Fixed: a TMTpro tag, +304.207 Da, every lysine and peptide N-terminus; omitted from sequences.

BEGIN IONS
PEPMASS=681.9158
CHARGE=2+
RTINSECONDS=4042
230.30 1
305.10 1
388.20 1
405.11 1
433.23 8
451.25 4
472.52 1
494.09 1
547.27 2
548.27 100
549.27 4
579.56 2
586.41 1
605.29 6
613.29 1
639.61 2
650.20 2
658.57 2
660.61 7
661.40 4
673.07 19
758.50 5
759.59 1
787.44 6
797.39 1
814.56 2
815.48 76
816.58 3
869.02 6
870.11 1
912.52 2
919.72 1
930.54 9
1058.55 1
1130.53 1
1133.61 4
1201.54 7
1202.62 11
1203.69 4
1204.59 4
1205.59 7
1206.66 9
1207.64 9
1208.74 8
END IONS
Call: QDGPLPK - 98%
Precursor mass error: +0.5 ppm
Intensity explained: 69%
Cleavages seen: 5 of 6
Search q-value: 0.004
Protein's organism: Mus musculus
Residues whose order the peaks leave open: L5-P6
Marked peaks: 548.27 = b2 or y2; 815.48 = y5; 673.07 = precursor-H2O 2+; 930.54 = y6; 433.23 = b1; 605.29 = b3; 787.44 = a5; 758.50 = y4; 451.25 = y1; 661.40 = y3; 816.58 = y5 iso1; 759.59 = y4 iso1

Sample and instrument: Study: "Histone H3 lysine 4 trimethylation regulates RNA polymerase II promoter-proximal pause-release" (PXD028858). The material is from Mus musculus. Experimental condition: strain: E14 embryonic stem cells, DPY30-mAID; material: cells; extract: immunoprecipitate; mixed conditions: vehicle (DMSO) 0 h and auxin 8 h; anti-RNA polymerase II and IgG control pull-downs. Digestion of the proteins employed trypsin. Instrument = Orbitrap Fusion Lumos; fragmentation = CID. Low-resolution MS/MS; allow 0.5 m/z on fragment masses.